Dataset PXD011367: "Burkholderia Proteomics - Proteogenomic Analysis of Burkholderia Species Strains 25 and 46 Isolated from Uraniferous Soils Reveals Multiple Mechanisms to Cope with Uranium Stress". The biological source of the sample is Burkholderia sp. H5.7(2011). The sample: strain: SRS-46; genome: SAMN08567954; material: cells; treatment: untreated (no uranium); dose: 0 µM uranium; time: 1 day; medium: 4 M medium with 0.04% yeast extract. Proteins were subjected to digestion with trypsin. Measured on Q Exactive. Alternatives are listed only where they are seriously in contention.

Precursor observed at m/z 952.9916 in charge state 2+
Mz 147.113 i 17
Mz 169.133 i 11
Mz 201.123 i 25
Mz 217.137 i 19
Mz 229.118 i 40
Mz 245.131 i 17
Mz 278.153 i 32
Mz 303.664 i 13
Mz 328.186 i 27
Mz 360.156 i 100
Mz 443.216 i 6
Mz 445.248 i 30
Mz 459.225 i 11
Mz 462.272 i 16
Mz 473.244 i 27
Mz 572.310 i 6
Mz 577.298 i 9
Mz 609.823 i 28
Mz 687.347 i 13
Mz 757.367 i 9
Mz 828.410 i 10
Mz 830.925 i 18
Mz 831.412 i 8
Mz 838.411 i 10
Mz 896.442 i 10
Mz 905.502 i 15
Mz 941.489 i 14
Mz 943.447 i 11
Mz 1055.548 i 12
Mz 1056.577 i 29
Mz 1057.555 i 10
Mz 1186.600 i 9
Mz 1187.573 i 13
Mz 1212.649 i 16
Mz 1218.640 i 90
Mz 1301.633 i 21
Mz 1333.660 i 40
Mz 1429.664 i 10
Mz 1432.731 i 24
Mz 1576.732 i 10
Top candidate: LMDIVDPTDKTVDALMK
Probability correct: 0.99
Close rivals: none in contention
Molecular formula: C82H141N19O28S2
Monoisotopic mass: 1903.9635 Da
Precursor mass error: +2.7 ppm
Matched intensity: 74%
Backbone bonds with an ion: 11 of 16
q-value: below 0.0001
Measured neutral mass: 1903.969 Da
Fragment annotation:
Mz 147.113 i 17 annotation y1
Mz 169.133 i 11 annotation none
Mz 201.123 i 25 annotation int. TV
Mz 217.137 i 19 annotation a2
Mz 229.118 i 40 annotation int. DI
Mz 245.131 i 17 annotation b2
Mz 278.153 i 32 annotation y2
Mz 303.664 i 13 annotation none
Mz 328.186 i 27 annotation int. DIV
Mz 360.156 i 100 annotation b3
Mz 443.216 i 6 annotation int. DIVD
Mz 445.248 i 30 annotation y4-NH3
Mz 459.225 i 11 annotation int. MDIV
Mz 462.272 i 16 annotation y4
Mz 473.244 i 27 annotation b4
Mz 572.310 i 6 annotation b5
Mz 577.298 i 9 annotation y5
Mz 609.823 i 28 annotation y11 2+
Mz 687.347 i 13 annotation b6
Mz 757.367 i 9 annotation none
Mz 828.410 i 10 annotation none
Mz 830.925 i 18 annotation y15 2+
Mz 831.412 i 8 annotation none
Mz 838.411 i 10 annotation none
Mz 896.442 i 10 annotation y16 2+
Mz 905.502 i 15 annotation y8
Mz 941.489 i 14 annotation none
Mz 943.447 i 11 annotation none
Mz 1055.548 i 12 annotation none
Mz 1056.577 i 29 annotation none
Mz 1057.555 i 10 annotation none
Mz 1186.600 i 9 annotation none
Mz 1187.573 i 13 annotation none
Mz 1212.649 i 16 annotation none
Mz 1218.640 i 90 annotation y11
Mz 1301.633 i 21 annotation none
Mz 1333.660 i 40 annotation y12
Mz 1429.664 i 10 annotation none
Mz 1432.731 i 24 annotation y13
Mz 1576.732 i 10 annotation none